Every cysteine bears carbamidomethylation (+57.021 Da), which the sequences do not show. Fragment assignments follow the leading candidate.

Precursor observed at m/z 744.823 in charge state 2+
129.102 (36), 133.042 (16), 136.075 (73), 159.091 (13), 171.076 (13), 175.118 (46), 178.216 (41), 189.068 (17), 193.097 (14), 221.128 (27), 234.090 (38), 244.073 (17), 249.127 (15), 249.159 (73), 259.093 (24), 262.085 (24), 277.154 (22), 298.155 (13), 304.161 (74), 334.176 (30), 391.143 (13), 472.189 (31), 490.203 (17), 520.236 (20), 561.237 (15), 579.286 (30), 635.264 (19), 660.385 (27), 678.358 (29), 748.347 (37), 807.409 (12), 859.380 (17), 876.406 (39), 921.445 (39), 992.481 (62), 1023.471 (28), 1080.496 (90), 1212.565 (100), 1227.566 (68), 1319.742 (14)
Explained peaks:
175.12: y1
304.16: y2
520.24: y4
635.26: y5
748.35: y6
876.41: y7
1023.47: y8
1080.50: y9
1227.57: y10
262.09: b2
859.38: y7-NH3
244.07: b2-H2O
391.14: b3-H2O
133.04: a1
234.09: a2
Matches:
  CTFGFQLDTDER (confidence 0.99)
Modifications: only the fixed ones; Chemical formula: C63H93N17O23S; Monoisotopic mass: 1487.6351 Da; Share of listed intensity explained: 41%; Cleavages seen: 9 of 11; Taxon: Homo sapiens; Neutral mass: 1487.631 Da; Residues whose order the peaks leave open: C1-T2, T9-D10

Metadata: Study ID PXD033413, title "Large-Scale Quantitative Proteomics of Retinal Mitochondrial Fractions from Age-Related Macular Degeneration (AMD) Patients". Sample from Homo sapiens. The peptides come from proteins digested with trypsin. The mass spectrometer used for acquisition was Orbitrap Fusion Lumos.